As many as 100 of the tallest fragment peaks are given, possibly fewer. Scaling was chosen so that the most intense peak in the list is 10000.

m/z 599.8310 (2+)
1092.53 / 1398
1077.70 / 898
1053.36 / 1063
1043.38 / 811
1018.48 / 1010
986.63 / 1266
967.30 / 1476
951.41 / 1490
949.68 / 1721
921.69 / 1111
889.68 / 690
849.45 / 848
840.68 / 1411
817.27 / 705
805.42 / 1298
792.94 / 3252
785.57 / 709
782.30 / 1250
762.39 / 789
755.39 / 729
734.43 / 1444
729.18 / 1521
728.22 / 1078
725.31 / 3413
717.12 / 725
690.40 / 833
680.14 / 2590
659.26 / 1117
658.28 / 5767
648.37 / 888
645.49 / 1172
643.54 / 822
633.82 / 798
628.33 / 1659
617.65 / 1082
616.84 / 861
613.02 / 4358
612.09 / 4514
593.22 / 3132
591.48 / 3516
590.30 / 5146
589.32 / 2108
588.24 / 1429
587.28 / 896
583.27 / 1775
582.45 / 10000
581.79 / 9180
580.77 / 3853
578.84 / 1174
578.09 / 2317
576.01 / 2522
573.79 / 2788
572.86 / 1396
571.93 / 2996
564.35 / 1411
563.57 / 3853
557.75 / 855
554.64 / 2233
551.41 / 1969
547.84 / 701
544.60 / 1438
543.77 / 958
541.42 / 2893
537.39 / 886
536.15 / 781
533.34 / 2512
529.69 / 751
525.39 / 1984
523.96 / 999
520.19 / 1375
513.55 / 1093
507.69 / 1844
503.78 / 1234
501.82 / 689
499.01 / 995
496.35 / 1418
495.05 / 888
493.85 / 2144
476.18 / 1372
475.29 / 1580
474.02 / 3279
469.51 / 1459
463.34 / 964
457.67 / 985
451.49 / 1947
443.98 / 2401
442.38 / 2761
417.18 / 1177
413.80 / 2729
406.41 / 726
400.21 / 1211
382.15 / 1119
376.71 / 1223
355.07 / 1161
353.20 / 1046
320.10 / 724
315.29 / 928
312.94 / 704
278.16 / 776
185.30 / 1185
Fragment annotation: 312.94 a3; 417.18 y3; 474.02 y4; 493.85 y9^2+; 587.28 y5; 612.09 b6; 658.28 y6; 659.26 y6 13C; 725.31 b7; 729.18 y7; 782.30 b8
Assignment: IVQEAALGNQR
Certainty: high, 99%
Elemental formula: C50H87N17O17
Mass error: +0.7 ppm
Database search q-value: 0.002
Neutral mass: 1197.647 Da
Order taken from the database: I1-V2, Q3-E4, N9-R11

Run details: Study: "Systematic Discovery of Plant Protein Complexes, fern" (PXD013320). The sample originates from Ceratopteris richardii. Native protein complexes of fern (Ceratopteris richardii) frond extract were separated by size exclusion chromatography to profile co-fractionating proteins. Runs are consecutive fractions of a single separation, with no treatment comparison. Conditions of this sample: run type: fraction series; material: frond extract; extract: native extract, size exclusion chromatography. Digest: trypsin. Acquisition was done on Orbitrap Fusion. Fragment masses are of low resolution, good to about 0.5 m/z.